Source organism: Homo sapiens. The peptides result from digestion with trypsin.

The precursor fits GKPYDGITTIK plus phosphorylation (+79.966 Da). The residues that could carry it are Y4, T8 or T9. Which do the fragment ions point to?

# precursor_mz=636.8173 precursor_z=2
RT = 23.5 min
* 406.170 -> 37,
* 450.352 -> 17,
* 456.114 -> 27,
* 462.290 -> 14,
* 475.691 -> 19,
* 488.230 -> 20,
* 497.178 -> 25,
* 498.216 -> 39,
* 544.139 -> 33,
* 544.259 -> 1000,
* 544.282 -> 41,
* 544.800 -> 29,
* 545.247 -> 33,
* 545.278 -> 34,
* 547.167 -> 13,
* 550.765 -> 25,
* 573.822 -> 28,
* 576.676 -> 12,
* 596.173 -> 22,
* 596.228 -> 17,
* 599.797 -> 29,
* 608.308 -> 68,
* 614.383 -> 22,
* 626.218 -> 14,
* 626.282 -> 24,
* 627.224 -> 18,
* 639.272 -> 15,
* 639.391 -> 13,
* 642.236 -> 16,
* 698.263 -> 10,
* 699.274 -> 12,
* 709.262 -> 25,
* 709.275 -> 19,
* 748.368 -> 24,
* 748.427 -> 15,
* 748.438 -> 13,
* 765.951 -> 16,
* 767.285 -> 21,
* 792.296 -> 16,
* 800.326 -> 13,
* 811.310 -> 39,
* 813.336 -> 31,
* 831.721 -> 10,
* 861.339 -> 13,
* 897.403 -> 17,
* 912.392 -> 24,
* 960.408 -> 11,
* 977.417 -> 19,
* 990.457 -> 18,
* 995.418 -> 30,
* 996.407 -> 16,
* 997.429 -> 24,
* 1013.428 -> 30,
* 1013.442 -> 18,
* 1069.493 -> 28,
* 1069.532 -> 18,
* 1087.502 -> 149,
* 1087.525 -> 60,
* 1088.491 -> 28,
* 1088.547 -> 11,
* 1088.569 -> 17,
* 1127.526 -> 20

The peptide is GKPY[Phospho]DGITTIK, with the modification on Y4. Y4 accounts for b7++ at 406.170, y4+ at 462.290 and b6+ at 698.263, which T8 cannot do. Fits Y4, not T9: b7++ at 406.170, y4+ at 462.290 and b8+ at 912.392.

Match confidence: high, 99%
Fragment matches: 406.170: b7++; 462.290: y4+; 498.216: b9-H2O++; 544.259: y9++; 599.797: y10-NH3++; 608.308: y10++; 614.383: y6-H2O+; 698.263: b6+; 912.392: b8+; 990.457: y8+; 995.418: b9-H2O+; 996.407: b9-NH3+; 1013.428: b9+; 1069.493: y9-H2O+; 1087.502: y9+